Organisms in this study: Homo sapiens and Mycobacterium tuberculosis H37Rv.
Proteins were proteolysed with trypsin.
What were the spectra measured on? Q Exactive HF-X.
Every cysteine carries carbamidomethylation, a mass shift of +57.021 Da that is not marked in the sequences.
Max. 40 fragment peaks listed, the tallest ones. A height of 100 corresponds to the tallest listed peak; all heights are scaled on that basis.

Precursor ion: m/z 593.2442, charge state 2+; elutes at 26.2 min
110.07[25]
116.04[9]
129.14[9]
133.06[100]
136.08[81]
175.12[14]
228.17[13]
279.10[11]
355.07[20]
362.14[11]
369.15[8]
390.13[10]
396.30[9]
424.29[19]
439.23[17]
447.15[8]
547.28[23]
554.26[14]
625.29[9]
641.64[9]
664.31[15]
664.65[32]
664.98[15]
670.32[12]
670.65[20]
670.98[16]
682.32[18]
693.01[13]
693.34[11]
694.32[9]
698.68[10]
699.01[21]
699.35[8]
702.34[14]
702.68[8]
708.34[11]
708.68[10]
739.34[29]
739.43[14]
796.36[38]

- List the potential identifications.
  (pyro)-QDYGGGADYTR (confidence 99%)

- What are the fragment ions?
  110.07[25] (n/a)
116.04[9] (n/a)
129.14[9] (n/a)
133.06[100] (n/a)
136.08[81] (immonium Y)
175.12[14] (y1)
228.17[13] (n/a)
279.10[11] (n/a)
355.07[20] (n/a)
362.14[11] (a3)
369.15[8] (n/a)
390.13[10] (b3)
396.30[9] (n/a)
424.29[19] (n/a)
439.23[17] (y3)
447.15[8] (b4)
547.28[23] (n/a)
554.26[14] (y4)
625.29[9] (y5)
641.64[9] (n/a)
664.31[15] (y6-H2O)
664.65[32] (n/a)
664.98[15] (n/a)
670.32[12] (n/a)
670.65[20] (n/a)
670.98[16] (n/a)
682.32[18] (y6)
693.01[13] (n/a)
693.34[11] (n/a)
694.32[9] (n/a)
698.68[10] (n/a)
699.01[21] (n/a)
699.35[8] (n/a)
702.34[14] (n/a)
702.68[8] (n/a)
708.34[11] (n/a)
708.68[10] (n/a)
739.34[29] (y7)
739.43[14] (n/a)
796.36[38] (y8)

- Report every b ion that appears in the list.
  b3 and b4.